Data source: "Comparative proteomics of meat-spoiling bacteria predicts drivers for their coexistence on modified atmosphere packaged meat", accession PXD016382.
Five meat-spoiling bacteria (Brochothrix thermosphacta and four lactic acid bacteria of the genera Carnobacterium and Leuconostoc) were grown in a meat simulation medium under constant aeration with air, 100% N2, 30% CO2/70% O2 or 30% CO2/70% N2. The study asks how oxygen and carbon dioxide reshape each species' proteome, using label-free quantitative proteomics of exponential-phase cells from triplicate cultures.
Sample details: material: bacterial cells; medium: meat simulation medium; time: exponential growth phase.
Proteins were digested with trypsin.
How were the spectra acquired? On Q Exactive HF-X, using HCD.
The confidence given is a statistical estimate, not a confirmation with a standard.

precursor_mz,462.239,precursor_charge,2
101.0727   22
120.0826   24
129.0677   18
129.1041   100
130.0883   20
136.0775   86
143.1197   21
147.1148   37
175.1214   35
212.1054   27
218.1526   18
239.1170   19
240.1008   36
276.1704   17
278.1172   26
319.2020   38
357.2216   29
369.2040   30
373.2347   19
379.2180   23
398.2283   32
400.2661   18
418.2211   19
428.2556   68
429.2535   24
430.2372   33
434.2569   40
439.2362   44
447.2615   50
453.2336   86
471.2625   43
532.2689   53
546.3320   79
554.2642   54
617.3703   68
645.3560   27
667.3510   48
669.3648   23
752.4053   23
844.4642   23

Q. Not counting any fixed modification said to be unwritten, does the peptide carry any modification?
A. No, nothing to report.

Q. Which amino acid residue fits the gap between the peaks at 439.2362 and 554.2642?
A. The separation is 115.0280, consistent with aspartate (D) at residue mass 115.0269.

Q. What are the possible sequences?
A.
* QQLDYTR	firm

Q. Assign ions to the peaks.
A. 101.0727: a1, 136.0775: immonium Y, 175.1214: y1, 239.1170: b2-H2O, 240.1008: b2-NH3, 276.1704: y2, 439.2362: y3, 453.2336: precursor-H2O 2+, 554.2642: y4, 667.3510: y5

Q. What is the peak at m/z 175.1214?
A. For m/z 175.1214, the assignment is y1: the last residue (R), charge 1+.